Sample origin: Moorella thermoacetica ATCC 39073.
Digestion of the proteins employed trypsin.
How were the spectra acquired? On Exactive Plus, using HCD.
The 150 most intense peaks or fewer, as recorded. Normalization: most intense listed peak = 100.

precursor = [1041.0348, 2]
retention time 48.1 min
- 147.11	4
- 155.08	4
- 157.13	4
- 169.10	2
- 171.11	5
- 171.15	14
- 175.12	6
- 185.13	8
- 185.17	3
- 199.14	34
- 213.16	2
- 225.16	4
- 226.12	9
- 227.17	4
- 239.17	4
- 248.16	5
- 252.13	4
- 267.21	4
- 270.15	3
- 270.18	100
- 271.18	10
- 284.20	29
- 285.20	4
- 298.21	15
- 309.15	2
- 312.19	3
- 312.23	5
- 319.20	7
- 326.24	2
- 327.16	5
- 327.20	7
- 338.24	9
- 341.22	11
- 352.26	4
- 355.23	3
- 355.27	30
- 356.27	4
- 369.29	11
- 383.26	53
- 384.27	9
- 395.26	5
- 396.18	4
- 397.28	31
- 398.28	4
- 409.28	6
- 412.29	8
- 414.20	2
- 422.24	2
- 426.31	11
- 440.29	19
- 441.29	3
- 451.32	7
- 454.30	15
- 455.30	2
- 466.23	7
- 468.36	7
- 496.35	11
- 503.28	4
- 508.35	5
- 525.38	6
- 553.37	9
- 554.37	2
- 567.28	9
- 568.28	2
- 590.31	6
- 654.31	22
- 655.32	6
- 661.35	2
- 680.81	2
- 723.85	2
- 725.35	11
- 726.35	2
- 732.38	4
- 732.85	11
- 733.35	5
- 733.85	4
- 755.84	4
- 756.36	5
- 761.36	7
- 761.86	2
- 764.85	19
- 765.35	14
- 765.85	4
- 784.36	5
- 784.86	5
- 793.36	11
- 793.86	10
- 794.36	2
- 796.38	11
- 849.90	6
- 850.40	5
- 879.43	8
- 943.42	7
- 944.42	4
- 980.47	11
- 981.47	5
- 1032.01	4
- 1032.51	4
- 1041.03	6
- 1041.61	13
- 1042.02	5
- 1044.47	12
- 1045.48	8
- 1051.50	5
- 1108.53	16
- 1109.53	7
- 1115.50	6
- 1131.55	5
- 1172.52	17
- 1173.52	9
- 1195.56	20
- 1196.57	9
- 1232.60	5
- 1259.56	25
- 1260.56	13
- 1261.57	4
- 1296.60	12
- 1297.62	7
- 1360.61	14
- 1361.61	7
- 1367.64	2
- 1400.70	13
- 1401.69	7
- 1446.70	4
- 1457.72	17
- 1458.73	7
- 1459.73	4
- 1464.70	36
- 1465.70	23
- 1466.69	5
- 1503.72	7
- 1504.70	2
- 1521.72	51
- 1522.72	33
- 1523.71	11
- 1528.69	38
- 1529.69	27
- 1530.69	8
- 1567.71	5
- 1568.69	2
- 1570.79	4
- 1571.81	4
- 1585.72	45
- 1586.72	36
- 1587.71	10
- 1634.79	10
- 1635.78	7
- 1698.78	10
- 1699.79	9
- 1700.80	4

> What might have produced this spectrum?
VVALLGPATSGATM(ox)AASTM(ox)ATK 0.99

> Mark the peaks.
y1	147.11
y2	248.16
y3	319.20
y4	466.23
y5	567.28
y6	654.31
y7	725.35
y8	796.38
y9	943.42
y10	1044.47
y11	1115.50
y12	1172.52
y13	1259.56
y14	1360.61
y14^2	680.81
y16	1528.69
y16^2	764.85
y17	1585.72
y17^2	793.36
y18	1698.78
y18^2	849.90
b2	199.14
b3	270.18
b4	383.26
b5	496.35
b6	553.37
y5-CH4SO	503.28
y6-CH4SO	590.31
y7-CH4SO	661.35
y9-CH4SO	879.43
y10-CH4SO	980.47
y11-CH4SO	1051.50
y12-CH4SO	1108.53
y13-CH4SO	1195.56
y15-CH4SO	1367.64
y16-CH4SO	1464.70
y16-CH4SO^2	732.85
y16-H2O^2	755.84
y17-CH4SO	1521.72
y17-H2O	1567.71
y17-NH3	1568.69
y17-CH4SO^2	761.36
y17-H2O^2	784.36
y17-NH3^2	784.86
y18-CH4SO	1634.79
a2	171.15
a4	355.27
a5	468.36
a6	525.38
prec-H2O^2	1032.01
prec^2	1041.03
GP internal	155.08
AL-CO internal	157.13
PA internal	169.10
VA internal	171.11
AL internal	185.13
GPA internal	226.12
LL internal	227.17
VAL internal	284.20
ALL internal	298.21
GPAT internal	327.16
ALLG internal	355.23
VALL internal	397.28
PATSG internal	414.20
b3 iso1	271.18
VAL internal iso1	285.20
a4 iso1	356.27
b4 iso1	384.27
VALL internal iso1	398.28
b6 iso1	554.37
y5 iso1	568.28
y6 iso1	655.32
y7 iso1	726.35
y16-CH4SO^2 iso1	733.35
y17-CH4SO^2 iso1	761.86
y16^2 iso1	765.35
y16^2 iso2	765.85
y17^2 iso1	793.86
y17^2 iso2	794.36
y18^2 iso1	850.40
y9 iso1	944.42
y10-CH4SO iso1	981.47
prec-H2O^2 iso1	1032.51
y12-CH4SO iso1	1109.53
y12 iso1	1173.52
y13-CH4SO iso1	1196.57
y13 iso1	1260.56
y13 iso2	1261.57
y14 iso1	1361.61
y16-CH4SO iso1	1465.70
y17-CH4SO iso1	1522.72
y17-CH4SO iso2	1523.71
y16 iso1	1529.69
y16 iso2	1530.69
y17 iso1	1586.72
y17 iso2	1587.71
y18 iso1	1699.79
y18 iso2	1700.80

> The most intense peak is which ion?
Ion b3 is the peak at m/z 270.18: the first 3 residues (VVA), charge 1+.

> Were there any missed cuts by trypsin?
There are none.